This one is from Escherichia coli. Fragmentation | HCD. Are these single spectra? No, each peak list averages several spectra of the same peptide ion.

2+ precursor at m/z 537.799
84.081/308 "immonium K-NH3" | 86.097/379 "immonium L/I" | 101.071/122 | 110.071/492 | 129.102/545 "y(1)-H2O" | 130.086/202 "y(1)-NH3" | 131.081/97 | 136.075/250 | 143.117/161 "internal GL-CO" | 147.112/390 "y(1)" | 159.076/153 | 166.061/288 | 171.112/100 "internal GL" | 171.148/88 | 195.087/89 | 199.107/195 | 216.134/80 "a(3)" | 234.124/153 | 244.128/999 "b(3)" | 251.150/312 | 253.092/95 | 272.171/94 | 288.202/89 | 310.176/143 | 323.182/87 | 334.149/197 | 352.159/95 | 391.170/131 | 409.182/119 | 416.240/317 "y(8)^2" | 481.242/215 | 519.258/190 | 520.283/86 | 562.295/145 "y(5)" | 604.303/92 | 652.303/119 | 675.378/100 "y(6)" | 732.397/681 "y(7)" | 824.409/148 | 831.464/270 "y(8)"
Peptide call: SGVVGLSRGDK
Match confidence: confident
Mods: none | Monoisotopic mass: 1073.5829 Da | Explained intensity: 53% | Cleavages seen: 5 of 10 | Order not fixed by the main ion series: S1-V3, S7-D10